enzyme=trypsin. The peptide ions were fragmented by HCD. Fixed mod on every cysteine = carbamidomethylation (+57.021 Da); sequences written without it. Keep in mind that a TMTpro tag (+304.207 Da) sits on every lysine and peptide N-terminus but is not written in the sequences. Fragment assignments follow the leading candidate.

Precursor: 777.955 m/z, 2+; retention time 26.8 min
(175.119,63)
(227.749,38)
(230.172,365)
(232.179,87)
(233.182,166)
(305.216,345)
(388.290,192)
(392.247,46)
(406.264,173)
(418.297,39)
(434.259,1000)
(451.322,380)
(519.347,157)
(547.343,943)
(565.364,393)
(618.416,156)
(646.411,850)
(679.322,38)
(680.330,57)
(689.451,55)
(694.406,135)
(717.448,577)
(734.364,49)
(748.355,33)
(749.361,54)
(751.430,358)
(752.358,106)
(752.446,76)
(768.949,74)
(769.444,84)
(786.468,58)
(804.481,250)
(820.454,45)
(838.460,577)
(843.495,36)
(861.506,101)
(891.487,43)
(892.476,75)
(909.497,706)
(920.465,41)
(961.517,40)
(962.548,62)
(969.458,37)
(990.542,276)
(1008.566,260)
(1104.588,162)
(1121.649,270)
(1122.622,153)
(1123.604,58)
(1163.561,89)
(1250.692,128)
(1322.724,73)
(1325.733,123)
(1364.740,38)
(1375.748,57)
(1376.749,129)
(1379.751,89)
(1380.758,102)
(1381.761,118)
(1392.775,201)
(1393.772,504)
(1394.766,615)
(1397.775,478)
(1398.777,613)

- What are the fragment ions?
  434.259 = b(1), 547.343 = b(2), 646.411 = b(3), 909.497 = y(6), 717.448 = b(4), 838.460 = y(5), 565.364 = y(2), 451.322 = y(1), 751.430 = y(4), 305.216 = whole tag, 990.542 = b(7), 1121.649 = y(8), 1008.566 = y(7), 804.481 = b(5), 406.264 = a(1), 1104.588 = b(8), 519.347 = a(2), 618.416 = a(3), 694.406 = y(3), 861.506 = b(6), 769.444 = p-NH3 2+, 892.476 = y(6)-NH3, 768.949 = p-H2O 2+, 962.548 = a(7), 786.468 = b(5)-H2O, 689.451 = a(4), 820.454 = y(5)-H2O, 891.487 = y(6)-H2O, 843.495 = b(6)-H2O

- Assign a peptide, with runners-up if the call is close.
  ELVASGENK (0.99)